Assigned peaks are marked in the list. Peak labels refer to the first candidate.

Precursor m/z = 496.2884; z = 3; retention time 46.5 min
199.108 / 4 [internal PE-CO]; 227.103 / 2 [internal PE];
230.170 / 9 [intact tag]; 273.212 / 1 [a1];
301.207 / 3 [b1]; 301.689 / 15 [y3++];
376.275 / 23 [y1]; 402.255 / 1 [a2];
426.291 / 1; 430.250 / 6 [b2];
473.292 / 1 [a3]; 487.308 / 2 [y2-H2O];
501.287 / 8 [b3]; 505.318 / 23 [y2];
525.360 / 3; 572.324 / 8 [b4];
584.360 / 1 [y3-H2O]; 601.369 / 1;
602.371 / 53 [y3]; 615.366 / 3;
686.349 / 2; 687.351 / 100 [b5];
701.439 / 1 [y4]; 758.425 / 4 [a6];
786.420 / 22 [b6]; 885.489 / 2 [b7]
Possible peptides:
#1 (tmt)-AEAADVVPEK(tmt), probability 0.99
Modifications: a TMT 6/10/11-plex tag on the N-terminus and a TMT 6/10/11-plex tag on K10
Calculated monoisotopic mass: 1485.8445 Da
Precursor error: -0.7 ppm
Explained intensity: 97%
Protein: Stretchin-Mlck, isoform U (Strn-Mlck, A0A0B4KG35)
Protein positions: 5184-5193
Species: Drosophila melanogaster
Measured neutral mass: 1485.843 Da
Residues the ladder does not order: none

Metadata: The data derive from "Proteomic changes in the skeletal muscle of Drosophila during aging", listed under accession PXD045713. Sample species: Drosophila melanogaster. Conditions of this sample: run type: fraction series; strain: w1118; material: thorax (skeletal muscle), male; mixed conditions: age 1 week and 8 weeks; fraction: 1. Digestion was done with trypsin. Tandem mass spectra were obtained on Orbitrap Fusion by means of HCD fragmentation.